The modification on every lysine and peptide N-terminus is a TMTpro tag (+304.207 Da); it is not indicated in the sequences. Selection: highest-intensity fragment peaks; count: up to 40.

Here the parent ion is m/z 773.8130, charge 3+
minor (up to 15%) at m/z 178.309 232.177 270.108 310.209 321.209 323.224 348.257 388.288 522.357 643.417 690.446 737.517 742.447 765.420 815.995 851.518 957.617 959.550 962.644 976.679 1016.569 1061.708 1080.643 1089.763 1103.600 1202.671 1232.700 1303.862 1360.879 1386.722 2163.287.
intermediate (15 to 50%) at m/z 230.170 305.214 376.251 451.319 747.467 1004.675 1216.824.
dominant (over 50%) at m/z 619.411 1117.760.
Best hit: KGPLIVSGPDGAPAK - very strong
Formula: C87[13C]21H182N20[15N]6O28 | Error: +1.2 ppm | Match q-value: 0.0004 | Residues whose order the peaks leave open: G2-L4, P9-D10
What each peak is:
  270.108 int(GPD)
  305.214 intact tag
  310.209 y3^2
  451.319 y1
  522.357 y2
  619.411 y3
  690.446 y4
  737.517 b1
  747.467 y5
  959.550 y7
  976.679 a4
  1004.675 b4
  1016.569 y8
  1089.763 a5
  1103.600 y9
  1117.760 b5
  1202.671 y10
  1216.824 b6
  1303.862 b7
  1360.879 b8

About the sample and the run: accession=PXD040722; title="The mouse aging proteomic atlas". The sample under study is from Mus musculus. Sample details: strain: C57BL/6J; genotype: wild type; mixed in run: ages 6, 15, 24 and 30 months. The protease here was trypsin. Instrument | Orbitrap Fusion Lumos.